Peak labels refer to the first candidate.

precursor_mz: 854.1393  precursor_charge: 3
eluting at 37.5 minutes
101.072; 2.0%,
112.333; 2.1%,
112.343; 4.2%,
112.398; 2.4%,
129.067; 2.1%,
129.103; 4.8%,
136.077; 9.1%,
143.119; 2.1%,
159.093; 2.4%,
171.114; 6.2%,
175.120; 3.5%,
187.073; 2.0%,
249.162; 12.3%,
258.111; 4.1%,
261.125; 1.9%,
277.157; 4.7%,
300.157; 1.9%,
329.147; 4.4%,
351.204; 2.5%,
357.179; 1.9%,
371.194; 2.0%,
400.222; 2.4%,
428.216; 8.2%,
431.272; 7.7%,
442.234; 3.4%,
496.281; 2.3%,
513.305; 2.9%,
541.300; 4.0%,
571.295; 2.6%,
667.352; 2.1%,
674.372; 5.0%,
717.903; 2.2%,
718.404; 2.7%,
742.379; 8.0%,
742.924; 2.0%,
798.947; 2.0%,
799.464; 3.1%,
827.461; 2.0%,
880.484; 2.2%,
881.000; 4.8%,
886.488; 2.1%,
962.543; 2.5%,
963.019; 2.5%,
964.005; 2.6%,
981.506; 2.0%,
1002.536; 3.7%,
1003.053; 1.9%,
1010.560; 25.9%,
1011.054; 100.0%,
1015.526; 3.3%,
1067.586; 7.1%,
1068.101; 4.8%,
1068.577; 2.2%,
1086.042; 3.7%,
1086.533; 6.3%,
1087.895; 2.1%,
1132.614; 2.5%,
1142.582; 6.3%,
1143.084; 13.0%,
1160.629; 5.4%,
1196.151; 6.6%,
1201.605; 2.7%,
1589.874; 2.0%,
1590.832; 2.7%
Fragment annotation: y1 (175.120) | y3 (431.272) | y13²⁺ (798.947) | y14²⁺ (880.484) | y16²⁺ (1010.560) | b2 (171.114) | b5 (428.216) | b6 (541.300) | a2 (143.119) | a5 (400.222) | a6 (513.305) | immonium Q (101.072) | immonium Y (136.077)
Proposed peptide: VAAGEIPYYITPIIERVEDKQR (prob. 0.90)
Calculated monoisotopic mass: 2559.3697 Da
Error: +10.3 ppm
Matched intensity: 22%
Backbone bonds with an ion: 7 of 21
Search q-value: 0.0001
Source protein: Methyl-accepting chemotaxis (MCP) signaling domain protein (DEACI_0302, A0A8S0X739)
Residues: 483-504
Protein's organism: Acididesulfobacillus acetoxydans
Observed mass: 2559.396 Da
Order not shown by the fragments: V1-A2, A3-E5, P7-Y8, I10-D19, K20-Q21

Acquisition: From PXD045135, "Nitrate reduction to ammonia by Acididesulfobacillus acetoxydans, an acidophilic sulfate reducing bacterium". The sample is from Acididesulfobacillus acetoxydans. Protease used: trypsin. Instrument and fragmentation method: Orbitrap Exploris 480, HCD.